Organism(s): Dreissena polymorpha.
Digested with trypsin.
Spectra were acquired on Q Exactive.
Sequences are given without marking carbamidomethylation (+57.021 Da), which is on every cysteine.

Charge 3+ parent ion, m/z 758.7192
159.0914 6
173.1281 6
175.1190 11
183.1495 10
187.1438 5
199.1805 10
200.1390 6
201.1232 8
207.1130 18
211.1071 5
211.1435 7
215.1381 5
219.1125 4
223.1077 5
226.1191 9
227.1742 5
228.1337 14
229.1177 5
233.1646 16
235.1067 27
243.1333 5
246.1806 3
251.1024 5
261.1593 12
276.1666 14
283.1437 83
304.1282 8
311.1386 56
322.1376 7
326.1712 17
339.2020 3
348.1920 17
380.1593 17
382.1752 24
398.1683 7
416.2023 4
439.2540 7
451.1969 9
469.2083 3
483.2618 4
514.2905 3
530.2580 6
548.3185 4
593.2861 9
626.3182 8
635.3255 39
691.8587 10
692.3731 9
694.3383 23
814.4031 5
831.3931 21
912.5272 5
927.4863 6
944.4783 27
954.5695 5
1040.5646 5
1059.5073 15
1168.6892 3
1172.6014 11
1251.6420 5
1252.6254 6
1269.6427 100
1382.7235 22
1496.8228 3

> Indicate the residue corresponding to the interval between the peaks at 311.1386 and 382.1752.
Peak-to-peak difference 71.0366; matches alanine (A), residue mass 71.0371.

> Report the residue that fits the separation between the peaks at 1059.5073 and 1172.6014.
The step is 113.0941; leucine or isoleucine (L/I) has residue mass 113.0841 and matches it.

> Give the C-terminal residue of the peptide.
Arginine, symbol R.

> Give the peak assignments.
175.1190: y1
276.1666: y2
593.2861: y5
694.3383: y6
831.3931: y7
416.2023: y7^2+
944.4783: y8
1059.5073: y9
530.2580: y9^2+
1172.6014: y10
1269.6427: y11
635.3255: y11^2+
1382.7235: y12
691.8587: y12^2+
311.1386: b2
382.1752: b3
1251.6420: y11-H2O
1252.6254: y11-NH3
626.3182: y11-H2O^2+
283.1437: a2
183.1495: internal LP-CO
199.1805: internal IL-CO
201.1232: internal LD-CO
207.1130: internal AY-CO
211.1435: internal LP
219.1125: internal FA
223.1077: internal YS-CO
227.1742: internal IL
229.1177: internal LD
233.1646: internal FI-CO
235.1067: internal AY
251.1024: internal YS
261.1593: internal FI
304.1282: internal AYS-H2O
322.1376: internal AYS
326.1712: internal PLD
348.1920: internal SFI
380.1593: internal YSF-H2O
398.1683: internal YSF
439.2540: internal LPLD
469.2083: internal FAYS

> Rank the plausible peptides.
YFAYSFILPLDLHTSTETR
Reliability: 98%

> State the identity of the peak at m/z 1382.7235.
m/z: 1382.7235 | Ion: y12 | Description: the last 12 residues (LPLDLHTSTETR), charge 1+

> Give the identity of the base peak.
The ion y11 accounts for m/z 1269.6427: the last 11 residues (PLDLHTSTETR), charge 1+.

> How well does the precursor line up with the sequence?
Using the theoretical m/z of 758.7196, one obtains an error of -0.5 ppm.

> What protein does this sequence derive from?
Glycerophosphocholine phosphodiesterase GPCPD1 (DPMN_111491, A0A9D4KDZ0), residues 263 to 281.